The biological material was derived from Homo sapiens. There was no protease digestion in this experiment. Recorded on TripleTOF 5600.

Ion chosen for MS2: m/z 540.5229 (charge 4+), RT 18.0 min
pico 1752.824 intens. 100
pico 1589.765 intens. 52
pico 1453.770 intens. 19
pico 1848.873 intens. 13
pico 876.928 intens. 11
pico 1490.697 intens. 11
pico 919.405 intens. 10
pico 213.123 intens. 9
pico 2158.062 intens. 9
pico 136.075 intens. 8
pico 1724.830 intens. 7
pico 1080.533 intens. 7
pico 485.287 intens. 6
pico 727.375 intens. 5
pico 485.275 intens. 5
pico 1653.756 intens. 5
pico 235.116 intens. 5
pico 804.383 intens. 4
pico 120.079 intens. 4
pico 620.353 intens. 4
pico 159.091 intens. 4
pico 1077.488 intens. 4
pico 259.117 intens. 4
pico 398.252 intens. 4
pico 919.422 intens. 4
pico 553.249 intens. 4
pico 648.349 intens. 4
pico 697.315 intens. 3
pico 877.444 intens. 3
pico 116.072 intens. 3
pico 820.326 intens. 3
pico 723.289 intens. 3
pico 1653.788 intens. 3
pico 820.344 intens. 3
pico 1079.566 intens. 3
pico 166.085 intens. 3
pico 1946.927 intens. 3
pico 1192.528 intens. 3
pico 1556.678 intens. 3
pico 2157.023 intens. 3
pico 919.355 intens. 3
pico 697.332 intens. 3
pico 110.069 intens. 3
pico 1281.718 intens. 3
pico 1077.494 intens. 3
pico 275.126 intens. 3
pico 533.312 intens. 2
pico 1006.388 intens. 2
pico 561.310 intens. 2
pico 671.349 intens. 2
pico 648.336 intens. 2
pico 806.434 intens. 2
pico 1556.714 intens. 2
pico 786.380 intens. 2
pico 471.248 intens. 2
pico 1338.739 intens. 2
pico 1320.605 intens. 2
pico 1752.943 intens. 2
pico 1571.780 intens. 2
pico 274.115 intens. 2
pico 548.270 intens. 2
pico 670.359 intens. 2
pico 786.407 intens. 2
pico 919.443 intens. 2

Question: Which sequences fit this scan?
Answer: VPHHGFEDWSQIRYPPPP - near certain, 99%

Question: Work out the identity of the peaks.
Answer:
116.072: y1
213.123: y2
471.248: b4
804.383: b7
919.405: b8
553.249: b9^2+
1192.528: b10
1320.605: b11
1589.765: b13
1752.824: b14
876.928: b14^2+
1946.927: b16
786.380: b7-H2O
1571.780: b13-H2O
1724.830: a14
235.116: int PH
274.115: int WS
275.126: int HH
398.252: int QIR
485.287: int SQIR
561.310: int QIRY
110.069: imm(H)
120.079: imm(F)
136.075: imm(Y)
159.091: imm(W)
877.444: b14^2+ isotope

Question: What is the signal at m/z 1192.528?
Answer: The identity of the m/z 1192.528 peak is b10: the first 10 residues (VPHHGFEDWS), charge 1+.